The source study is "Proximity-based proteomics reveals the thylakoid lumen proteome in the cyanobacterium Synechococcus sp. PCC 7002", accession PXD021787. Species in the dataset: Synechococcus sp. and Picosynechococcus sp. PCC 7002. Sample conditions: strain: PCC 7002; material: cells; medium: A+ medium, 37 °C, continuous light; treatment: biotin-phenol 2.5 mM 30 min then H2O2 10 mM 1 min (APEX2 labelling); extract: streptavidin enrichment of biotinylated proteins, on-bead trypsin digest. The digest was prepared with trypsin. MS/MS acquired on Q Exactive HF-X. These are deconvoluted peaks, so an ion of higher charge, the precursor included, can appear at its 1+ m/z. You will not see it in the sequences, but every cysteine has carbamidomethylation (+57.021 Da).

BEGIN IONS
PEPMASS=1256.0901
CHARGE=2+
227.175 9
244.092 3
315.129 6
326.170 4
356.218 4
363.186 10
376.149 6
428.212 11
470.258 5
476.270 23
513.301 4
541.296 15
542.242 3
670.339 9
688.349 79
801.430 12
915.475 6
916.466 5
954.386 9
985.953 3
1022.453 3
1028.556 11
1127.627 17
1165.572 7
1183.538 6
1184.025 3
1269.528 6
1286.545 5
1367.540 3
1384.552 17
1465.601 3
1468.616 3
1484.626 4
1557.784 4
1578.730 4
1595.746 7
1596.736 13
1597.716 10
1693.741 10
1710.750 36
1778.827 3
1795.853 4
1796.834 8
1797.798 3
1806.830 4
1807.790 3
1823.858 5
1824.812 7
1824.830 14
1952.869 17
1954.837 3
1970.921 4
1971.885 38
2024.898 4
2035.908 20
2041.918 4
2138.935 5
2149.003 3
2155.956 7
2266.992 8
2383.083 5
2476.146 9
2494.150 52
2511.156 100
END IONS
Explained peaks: {"y3": 363.186, "y4": 476.270, "y6": 688.349, "y8": 915.475, "y9": 1028.556, "y10": 1127.627, "y14": 1557.784, "y17 2+": 985.953, "y18": 2041.918, "y19": 2155.956, "b2": 227.175, "b3": 356.218, "b4": 470.258, "b5": 541.296, "b8": 954.386, "b11": 1269.528, "b12": 1384.552, "b15": 1710.750, "b18": 2035.908, "b19": 2149.003, "y6-H2O": 670.339, "y17-H2O": 1952.869, "y18-NH3": 2024.898, "y19-NH3": 2138.935, "y20-H2O": 2266.992, "b12-NH3": 1367.540, "b13-H2O": 1465.601, "a5": 513.301, "EN internal": 244.092, "ENA internal": 315.129, "IPD internal": 326.170, "IENA internal": 428.212, "PDLSE internal": 542.242}
Sequence: IIENAPYDSVEDVLNIPDLSEK with a calcium ion in place of two protons (+37.947 Da); the site is not settled (90%)
Protein match: Photosystem II extrinsic protein U (psbU, P74765)
Precursor neutral mass: 2510.166 Da